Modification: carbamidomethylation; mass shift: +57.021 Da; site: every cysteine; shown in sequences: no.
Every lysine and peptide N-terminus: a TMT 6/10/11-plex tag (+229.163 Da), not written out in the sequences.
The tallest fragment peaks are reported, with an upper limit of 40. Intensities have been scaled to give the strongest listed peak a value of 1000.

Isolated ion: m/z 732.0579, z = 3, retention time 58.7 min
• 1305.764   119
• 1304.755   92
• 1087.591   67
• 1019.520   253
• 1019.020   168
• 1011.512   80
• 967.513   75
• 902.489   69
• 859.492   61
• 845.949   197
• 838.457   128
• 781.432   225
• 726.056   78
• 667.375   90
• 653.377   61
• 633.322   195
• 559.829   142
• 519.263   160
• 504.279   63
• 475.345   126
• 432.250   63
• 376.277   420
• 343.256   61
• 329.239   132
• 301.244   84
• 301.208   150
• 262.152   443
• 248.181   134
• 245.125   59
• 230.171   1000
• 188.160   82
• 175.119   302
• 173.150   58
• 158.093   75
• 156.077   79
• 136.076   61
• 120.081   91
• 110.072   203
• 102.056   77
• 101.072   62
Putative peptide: SSDKLESQLDELESR
P(correct): 99%
Elemental formula: C86[13C]8H158N22[15N]2O35
Mass error: -0.5 ppm
Explained intensity: 56%
Cleavages seen: 8 of 14
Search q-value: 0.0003
Source protein: Serum response factor binding protein 1 (srfbp1, I3JLK8)
Organism: Oreochromis niloticus
Stretches of unproven order: S1-D3, K4-E6, S7-Q8, L9-D10
Annotation:
230.171  whole tag
262.152  y2
175.119  y1
781.432  b10^2+
845.949  b11^2+
633.322  y5
519.263  b3
559.829  b6^2+
838.457  y12^2+
667.375  b8^2+
726.056  prec-18^3+
102.056  E immonium
158.093  y1-17
902.489  b12^2+
504.279  y4
101.072  Q immonium
859.492  b4-17
245.125  y2-17

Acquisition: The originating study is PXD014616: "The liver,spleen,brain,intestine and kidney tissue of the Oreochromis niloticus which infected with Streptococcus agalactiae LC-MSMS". The sample comes from Oreochromis niloticus niloticus. Tissue lysis in urea/SDS, reduction, alkylation, trypsin digestion, TMT labelling, pooling, high-pH reversed-phase fractionation, then nanoLC C18 with Q Exactive MS/MS (m/z 350-1300). Experimental condition: fraction: 5. The digesting enzyme was trypsin. The instrument was Q Exactive, and the fragmentation method was HCD.